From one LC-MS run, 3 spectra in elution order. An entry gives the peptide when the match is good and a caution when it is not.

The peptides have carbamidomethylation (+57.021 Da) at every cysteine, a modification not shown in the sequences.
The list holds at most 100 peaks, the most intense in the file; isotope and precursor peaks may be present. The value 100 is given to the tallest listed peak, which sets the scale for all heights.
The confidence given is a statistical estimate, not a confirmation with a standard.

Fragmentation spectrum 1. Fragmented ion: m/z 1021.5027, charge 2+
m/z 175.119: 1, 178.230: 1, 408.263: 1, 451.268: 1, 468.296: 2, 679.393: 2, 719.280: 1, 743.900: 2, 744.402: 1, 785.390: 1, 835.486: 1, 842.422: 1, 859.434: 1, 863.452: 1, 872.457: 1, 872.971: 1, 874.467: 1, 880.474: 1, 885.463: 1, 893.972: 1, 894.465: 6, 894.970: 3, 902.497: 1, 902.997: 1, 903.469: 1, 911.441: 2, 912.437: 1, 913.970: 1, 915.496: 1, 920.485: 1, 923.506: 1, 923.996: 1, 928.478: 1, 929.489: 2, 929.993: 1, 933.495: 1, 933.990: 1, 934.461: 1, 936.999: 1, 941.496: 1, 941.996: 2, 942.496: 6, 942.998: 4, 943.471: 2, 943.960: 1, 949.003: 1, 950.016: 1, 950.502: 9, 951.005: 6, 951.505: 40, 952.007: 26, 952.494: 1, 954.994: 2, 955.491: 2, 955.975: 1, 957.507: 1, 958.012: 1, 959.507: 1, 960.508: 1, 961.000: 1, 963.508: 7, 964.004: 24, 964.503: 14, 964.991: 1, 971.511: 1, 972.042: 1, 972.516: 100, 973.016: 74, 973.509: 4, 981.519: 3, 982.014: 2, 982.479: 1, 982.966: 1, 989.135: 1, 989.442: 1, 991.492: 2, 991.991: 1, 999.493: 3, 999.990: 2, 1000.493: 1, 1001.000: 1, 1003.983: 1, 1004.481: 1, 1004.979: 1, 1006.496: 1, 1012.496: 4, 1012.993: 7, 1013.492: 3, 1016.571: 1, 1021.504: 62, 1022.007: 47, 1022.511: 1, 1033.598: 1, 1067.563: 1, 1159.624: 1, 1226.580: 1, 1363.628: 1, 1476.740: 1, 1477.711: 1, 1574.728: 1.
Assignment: GGTPAGSTRGS[+79.9663]PTRPNPPVR, 0.40; or GGT[+79.9663]PAGSTRGSPTRPNPPVR, 0.05; or GGTPAGS[+79.9663]TRGSPTRPNPPVR, 0.05; or anything else, 0.50
Neutral mass: 2040.991 Da
Explained peaks for the leading candidate:
175.119  y1
451.268  y4-NH3
468.296  y4
679.393  y6
785.390  b9
835.486  y7
842.422  b10
885.463  b19-H3PO4²⁺
911.441  b11-H3PO4
912.437  b11-H3PO4 iso1
913.970  y17²⁺
915.496  y18-H3PO4²⁺
934.461  b19²⁺
955.975  y18-NH3²⁺
972.516  precursor-H3PO4²⁺
973.016  precursor-H3PO4²⁺ iso1
973.509  precursor-H3PO4²⁺ iso2
1012.496  precursor-H2O²⁺
1012.993  precursor-NH3²⁺
1013.492  precursor-NH3²⁺ iso1
1016.571  y9-NH3
1021.504  precursor²⁺
1022.007  precursor²⁺ iso1
1022.511  precursor²⁺ iso2
1033.598  y9
1159.624  y11-H3PO4
1363.628  b14
1476.740  b16-H3PO4
1574.728  b16

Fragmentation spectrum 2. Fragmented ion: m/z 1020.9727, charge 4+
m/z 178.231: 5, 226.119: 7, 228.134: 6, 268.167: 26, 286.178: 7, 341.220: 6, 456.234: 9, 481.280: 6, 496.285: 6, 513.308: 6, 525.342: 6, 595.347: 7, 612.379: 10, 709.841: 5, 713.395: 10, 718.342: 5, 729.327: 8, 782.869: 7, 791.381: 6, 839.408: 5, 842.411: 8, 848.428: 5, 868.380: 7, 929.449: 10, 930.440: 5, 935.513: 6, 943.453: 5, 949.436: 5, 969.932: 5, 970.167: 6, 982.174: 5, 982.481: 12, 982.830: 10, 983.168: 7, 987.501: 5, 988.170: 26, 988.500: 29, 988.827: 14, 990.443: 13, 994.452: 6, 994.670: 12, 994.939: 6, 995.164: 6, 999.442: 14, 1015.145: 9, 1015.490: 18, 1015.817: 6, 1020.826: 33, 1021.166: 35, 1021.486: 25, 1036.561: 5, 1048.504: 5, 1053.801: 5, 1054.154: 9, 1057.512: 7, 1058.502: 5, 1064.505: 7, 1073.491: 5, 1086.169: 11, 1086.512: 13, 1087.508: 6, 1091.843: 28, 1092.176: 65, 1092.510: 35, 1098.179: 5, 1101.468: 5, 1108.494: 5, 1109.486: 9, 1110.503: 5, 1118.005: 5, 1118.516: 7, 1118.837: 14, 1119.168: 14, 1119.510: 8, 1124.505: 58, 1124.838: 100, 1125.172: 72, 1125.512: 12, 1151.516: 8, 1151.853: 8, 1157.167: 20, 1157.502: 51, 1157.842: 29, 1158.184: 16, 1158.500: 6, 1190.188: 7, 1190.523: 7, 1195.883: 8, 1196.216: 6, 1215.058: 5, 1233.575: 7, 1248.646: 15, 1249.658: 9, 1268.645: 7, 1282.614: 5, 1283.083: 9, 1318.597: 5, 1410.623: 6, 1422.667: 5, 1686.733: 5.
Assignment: ATLLNVPDLS[+79.9663]DS[+79.9663]IHSANASERDDISEIQSLASDHSGR, 0.35; or ATLLNVPDLS[+79.9663]DSIHS[+79.9663]ANASERDDISEIQSLASDHSGR, 0.25; or ATLLNVPDLSDS[+79.9663]IHS[+79.9663]ANASERDDISEIQSLASDHSGR, 0.20; or anything else, 0.20
Neutral mass: 4079.862 Da
Explained peaks for the leading candidate:
268.167  b3-H2O
286.178  b3
341.220  int(LLN)
456.234  y4
496.285  b5-NH3
513.308  b5
595.347  b6-NH3
612.379  b6
729.327  y7
842.411  y8
929.449  y9
943.453  y17²⁺
990.443  b18²⁺
999.442  y18-NH3²⁺
1057.512  y10
1157.167  y31³⁺
1157.502  y31³⁺ iso1
1157.842  y31³⁺ iso2
1158.184  y31³⁺ iso3
1190.188  y32³⁺
1190.523  y32³⁺ iso1
1282.614  y12-NH3
1283.083  y24-NH3²⁺
1422.667  y26-H2O²⁺
1686.733  y30²⁺

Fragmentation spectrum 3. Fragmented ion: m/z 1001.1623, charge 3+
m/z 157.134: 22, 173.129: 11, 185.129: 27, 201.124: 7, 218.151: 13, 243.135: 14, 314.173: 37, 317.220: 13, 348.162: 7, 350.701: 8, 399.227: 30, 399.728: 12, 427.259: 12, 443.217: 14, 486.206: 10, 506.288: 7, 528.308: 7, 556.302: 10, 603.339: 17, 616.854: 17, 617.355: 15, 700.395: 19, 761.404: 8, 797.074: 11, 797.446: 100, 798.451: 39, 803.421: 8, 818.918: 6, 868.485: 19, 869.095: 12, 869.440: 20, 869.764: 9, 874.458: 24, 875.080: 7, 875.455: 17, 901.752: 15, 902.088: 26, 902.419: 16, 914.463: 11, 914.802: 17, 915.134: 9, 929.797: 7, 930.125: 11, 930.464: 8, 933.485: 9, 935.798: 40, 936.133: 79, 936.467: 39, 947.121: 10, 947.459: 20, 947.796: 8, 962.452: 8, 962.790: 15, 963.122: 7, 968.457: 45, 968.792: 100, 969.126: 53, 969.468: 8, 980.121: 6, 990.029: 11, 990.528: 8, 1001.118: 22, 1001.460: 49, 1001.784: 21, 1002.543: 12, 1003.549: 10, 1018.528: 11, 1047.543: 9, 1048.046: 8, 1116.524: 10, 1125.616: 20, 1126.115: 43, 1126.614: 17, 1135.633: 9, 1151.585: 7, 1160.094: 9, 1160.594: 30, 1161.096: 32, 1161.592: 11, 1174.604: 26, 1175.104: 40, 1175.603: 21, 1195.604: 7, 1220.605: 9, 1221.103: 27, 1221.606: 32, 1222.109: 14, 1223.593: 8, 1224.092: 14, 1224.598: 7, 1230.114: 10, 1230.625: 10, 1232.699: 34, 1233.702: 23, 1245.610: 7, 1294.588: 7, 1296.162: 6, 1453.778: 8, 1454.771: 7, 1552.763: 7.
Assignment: ALELEPLELEGS[+79.9663]LAGS[+79.9663]PPGLAPPPPPHR, 0.90
Theoretical neutral mass: 3000.4399 Da; Error: +8.4 ppm; Protein match: Proline-rich protein 7 (Prr7, Q3V0I2); Protein positions: 53-80; Neutral mass: 3000.465 Da
Explained peaks:
157.134  a2
185.129  b2
314.173  b3
350.701  y6²⁺
399.227  y7²⁺
399.728  y7²⁺ iso1
427.259  b4
506.288  y4
528.308  a5
556.302  b5
603.339  y5
616.854  y12²⁺
617.355  y12²⁺ iso1
700.395  y6
797.446  y7
798.451  y7 iso1
868.485  y8
1174.604  y23-H3PO4²⁺
1175.104  y23-H3PO4²⁺ iso1
1175.603  y23-H3PO4²⁺ iso2
1223.593  y23²⁺
1224.092  y23²⁺ iso1
1224.598  y23²⁺ iso2
1232.699  y12
1233.702  y12 iso1

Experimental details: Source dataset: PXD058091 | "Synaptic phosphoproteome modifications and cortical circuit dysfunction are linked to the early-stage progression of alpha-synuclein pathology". Sample from Mus musculus. Mice were injected in the cortex or striatum with mouse alpha-synuclein preformed fibrils (PFFs) or monomeric alpha-synuclein as control to model early synucleinopathy. Phosphoproteomics of sensorimotor cortex homogenates 3 months post-injection compares PFF- versus monomer-injected animals for each injection site. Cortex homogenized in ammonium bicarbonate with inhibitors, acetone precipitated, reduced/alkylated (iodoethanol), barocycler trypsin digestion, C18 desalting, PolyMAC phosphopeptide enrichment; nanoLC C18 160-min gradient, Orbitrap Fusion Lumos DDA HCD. Experimental condition: strain: C57; material: sensorimotor cortex homogenate; treatment: alpha-synuclein preformed fibrils; time: 3 months post-injection; extract: phosphopeptide enrichment (PolyMAC). Digestion protease: trypsin. For these measurements the instrument was Orbitrap Fusion Lumos and fragmentation was done by HCD.